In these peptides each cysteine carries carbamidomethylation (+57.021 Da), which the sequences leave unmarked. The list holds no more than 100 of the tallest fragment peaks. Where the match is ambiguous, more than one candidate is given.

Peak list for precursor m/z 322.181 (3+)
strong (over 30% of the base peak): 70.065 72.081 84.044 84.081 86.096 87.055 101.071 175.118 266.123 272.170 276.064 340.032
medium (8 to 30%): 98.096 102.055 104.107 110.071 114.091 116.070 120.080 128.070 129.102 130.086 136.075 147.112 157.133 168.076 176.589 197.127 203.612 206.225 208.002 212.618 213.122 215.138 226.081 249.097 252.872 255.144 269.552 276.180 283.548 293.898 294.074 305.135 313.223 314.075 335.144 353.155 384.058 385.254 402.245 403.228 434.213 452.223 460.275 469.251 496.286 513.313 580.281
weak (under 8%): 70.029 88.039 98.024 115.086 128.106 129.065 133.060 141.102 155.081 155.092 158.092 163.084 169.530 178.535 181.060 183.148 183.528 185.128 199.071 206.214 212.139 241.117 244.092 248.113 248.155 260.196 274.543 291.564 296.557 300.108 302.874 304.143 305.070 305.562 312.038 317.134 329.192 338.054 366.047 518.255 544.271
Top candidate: HQSVQLPR, 99%
Elemental formula: C41H69N15O12 | Backbone bonds with an ion: 6 of 7 | From protein: Polypyrimidine tract-binding protein 1 (Ptbp1, P17225) | Residues: 435-442 | Species: Mus musculus | Order taken from the database: H1-Q2
Fragment assignments: 70.07 immonium P, 72.08 immonium V, 84.04 immonium Q-NH3, 86.10 immonium L/I, 101.07 immonium Q, 110.07 immonium H, 158.09 y1-NH3, 168.08 b3-H2O^2+, 175.12 y1, 248.11 b2-H2O, 249.10 b2-NH3, 255.14 y2-NH3, 266.12 b2, 272.17 y2, 335.14 b3-H2O, 353.16 b3, 385.25 y3, 434.21 b4-H2O, 452.22 b4, 496.29 y4-NH3, 513.31 y4, 580.28 b5

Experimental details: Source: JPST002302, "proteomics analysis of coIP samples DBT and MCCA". The sample analysed here came from Mus musculus. The protein sample was treated with trypsin for digestion. MS/MS on Q Exactive, fragmentation by HCD.